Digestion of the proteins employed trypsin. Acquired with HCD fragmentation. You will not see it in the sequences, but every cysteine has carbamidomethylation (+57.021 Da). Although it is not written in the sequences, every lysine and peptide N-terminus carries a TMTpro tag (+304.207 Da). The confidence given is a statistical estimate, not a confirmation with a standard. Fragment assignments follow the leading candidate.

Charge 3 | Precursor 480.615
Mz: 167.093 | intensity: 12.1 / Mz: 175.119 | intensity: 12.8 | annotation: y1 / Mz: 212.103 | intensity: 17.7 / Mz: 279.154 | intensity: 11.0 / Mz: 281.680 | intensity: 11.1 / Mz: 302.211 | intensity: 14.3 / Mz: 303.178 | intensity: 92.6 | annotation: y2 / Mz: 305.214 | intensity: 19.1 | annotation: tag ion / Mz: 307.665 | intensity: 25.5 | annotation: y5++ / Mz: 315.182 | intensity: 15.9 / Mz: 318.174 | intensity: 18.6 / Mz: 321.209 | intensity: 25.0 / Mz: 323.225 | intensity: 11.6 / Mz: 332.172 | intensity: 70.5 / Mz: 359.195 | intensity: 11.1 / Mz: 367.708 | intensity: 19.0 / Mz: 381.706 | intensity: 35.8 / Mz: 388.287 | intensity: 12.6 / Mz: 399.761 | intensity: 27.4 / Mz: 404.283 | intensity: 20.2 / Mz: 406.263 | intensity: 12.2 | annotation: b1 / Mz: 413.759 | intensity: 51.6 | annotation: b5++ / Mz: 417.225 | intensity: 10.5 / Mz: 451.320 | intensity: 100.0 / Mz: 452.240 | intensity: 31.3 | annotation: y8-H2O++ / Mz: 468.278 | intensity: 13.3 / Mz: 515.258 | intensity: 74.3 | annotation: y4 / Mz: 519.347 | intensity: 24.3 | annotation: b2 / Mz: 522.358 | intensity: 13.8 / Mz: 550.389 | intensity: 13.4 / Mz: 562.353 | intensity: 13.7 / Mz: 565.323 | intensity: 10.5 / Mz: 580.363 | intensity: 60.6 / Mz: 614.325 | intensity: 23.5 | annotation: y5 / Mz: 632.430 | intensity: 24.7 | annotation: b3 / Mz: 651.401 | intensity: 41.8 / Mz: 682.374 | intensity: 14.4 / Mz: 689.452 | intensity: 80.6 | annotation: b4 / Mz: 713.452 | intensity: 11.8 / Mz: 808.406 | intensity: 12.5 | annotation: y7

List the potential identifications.
* TLIGHVPDQR (0.99)

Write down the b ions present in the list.
b1, b2, b3, b4 and b5.

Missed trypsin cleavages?
No, none.

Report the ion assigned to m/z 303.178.
m/z 303.178 = y2; the last 2 residues (QR), charge 1+.